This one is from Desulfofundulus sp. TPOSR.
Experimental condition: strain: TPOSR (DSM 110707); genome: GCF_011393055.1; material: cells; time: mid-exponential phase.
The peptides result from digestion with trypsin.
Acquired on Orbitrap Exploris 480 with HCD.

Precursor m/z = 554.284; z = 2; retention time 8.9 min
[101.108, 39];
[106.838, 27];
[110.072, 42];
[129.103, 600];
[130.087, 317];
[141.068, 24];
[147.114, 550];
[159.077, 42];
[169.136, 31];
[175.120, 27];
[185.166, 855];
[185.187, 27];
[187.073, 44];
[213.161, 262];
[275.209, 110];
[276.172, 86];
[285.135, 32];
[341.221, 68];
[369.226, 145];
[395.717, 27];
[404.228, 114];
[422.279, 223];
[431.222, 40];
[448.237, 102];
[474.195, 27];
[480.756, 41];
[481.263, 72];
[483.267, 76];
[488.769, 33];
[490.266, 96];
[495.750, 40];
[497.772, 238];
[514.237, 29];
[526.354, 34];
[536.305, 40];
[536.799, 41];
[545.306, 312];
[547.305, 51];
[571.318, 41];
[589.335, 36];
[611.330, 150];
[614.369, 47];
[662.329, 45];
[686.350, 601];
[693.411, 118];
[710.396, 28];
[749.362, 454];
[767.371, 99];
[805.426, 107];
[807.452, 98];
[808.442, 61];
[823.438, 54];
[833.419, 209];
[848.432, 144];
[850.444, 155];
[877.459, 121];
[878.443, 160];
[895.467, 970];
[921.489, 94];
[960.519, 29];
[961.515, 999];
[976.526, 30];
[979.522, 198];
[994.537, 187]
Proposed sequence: GEGGPVQNPPR
Chance of being right: 0.90
Calculated mass: 1106.5469 Da; Explained intensity: 8%; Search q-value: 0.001; Precursor neutral mass: 1106.553 Da; Termini: one end was not made by the enzyme; Order not shown by the fragments: G1-E2
Fragment matches: 175.120 -> y1+ +R, 369.226 -> y3+ +PP, 483.267 -> y4+ +N, 611.330 -> y5+ +Q, 710.396 -> y6+ +V, 807.452 -> y7+ +P, 404.228 -> y7++, 921.489 -> y9+ +GG, 187.073 -> b2+ +GE, 395.717 -> y7-NH3++, 159.077 -> a2+